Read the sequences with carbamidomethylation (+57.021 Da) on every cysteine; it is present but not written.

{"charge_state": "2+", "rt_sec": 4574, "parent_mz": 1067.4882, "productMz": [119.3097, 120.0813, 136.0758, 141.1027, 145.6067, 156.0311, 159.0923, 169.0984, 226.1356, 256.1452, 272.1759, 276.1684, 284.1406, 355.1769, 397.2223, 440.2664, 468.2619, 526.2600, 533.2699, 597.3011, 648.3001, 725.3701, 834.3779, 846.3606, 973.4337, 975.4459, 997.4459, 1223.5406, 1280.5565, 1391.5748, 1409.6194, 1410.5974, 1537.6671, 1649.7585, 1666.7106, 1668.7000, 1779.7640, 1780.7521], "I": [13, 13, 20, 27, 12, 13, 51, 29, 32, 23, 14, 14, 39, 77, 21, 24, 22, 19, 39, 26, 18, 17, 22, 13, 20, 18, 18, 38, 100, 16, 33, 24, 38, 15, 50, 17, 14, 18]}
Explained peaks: 276.1684 y2+, 533.2699 y4+, 648.3001 y5+, 834.3779 y6+, 997.4459 y7+, 1223.5406 y9+, 1280.5565 y10+, 1409.6194 y11+, 1537.6671 y12+, 1666.7106 y13+, 169.0984 b2+, 355.1769 b3+, 468.2619 b4+, 597.3011 b5+, 725.3701 b6+, 1391.5748 y11-H2O+, 141.1027 a2+, 440.2664 a4+, 256.1452 int. PW-CO, 284.1406 int. PW, 136.0758 Y immonium, 159.0923 W immonium
Top candidate: APWIEQEGPEYWDQETR (0.90)
Chemical formula: C96H132N24O32
Protein's organism: Homo sapiens
Observed mass: 2132.962 Da
Residues the ladder does not order: A1-P2, P9-E10, Q14-E15, T16-R17

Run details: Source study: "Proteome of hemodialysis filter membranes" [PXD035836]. Species sampled: Homo sapiens. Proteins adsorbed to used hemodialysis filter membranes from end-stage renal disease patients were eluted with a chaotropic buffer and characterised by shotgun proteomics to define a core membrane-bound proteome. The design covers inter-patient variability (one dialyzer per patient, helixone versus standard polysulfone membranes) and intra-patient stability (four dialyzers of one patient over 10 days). The sample: material: hemodialysis membrane eluate; clinical group: end stage renal disease; treatment: hemodialysis; extract: chaotropic buffer elution; time: day 5; method: Orbitrap Exploris 480 with FAIMS. Protease for the digest: trypsin. Fragmentation | HCD.